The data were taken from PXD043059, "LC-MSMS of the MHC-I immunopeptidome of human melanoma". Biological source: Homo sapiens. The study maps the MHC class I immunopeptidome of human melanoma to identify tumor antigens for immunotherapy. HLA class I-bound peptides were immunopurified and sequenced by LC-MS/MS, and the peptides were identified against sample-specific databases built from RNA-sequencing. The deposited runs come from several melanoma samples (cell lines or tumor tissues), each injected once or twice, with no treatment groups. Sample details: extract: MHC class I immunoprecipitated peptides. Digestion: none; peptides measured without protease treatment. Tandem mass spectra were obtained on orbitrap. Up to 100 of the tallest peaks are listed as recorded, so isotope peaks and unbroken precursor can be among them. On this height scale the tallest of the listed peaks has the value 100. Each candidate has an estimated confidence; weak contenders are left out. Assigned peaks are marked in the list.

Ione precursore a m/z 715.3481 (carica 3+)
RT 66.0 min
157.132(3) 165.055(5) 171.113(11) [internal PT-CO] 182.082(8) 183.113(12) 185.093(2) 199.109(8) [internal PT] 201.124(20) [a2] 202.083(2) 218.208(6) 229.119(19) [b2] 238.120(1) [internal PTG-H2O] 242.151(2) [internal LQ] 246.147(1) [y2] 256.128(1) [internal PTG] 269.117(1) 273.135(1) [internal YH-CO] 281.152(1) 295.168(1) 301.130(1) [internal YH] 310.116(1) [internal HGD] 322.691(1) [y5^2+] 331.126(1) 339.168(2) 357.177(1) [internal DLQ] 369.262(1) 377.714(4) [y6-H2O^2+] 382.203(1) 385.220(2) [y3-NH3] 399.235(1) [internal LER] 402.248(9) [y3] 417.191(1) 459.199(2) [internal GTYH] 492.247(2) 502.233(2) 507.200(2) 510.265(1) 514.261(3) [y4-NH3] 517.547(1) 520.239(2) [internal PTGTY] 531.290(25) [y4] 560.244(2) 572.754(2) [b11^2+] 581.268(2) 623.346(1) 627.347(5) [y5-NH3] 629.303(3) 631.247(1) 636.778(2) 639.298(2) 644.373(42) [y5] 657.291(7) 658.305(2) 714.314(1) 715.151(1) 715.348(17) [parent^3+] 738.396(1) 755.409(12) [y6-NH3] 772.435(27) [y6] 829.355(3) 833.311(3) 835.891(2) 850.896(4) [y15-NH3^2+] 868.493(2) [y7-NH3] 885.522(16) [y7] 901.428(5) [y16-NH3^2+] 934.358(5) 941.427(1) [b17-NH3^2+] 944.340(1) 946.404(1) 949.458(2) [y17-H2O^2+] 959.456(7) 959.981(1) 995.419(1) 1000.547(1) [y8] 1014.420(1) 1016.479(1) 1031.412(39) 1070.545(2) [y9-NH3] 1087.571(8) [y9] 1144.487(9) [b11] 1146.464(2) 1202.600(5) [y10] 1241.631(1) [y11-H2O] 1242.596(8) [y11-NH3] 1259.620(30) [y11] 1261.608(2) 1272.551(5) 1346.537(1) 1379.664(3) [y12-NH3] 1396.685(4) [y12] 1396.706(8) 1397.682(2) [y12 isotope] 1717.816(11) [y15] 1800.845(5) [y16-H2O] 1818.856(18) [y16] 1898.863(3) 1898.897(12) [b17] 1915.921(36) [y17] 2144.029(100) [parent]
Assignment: IDPTGTYHGDSDLQLERIN [0.99]
PTMs: none
Monoisotopic mass: 2143.0182 Da
Precursor error: +2.0 ppm
Share of listed intensity explained: 75%
Bond coverage: 14 of 18
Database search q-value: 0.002
Precursor neutral mass: 2143.022 Da
Stretches of unproven order: I1-D2, G5-Y7, I18-N19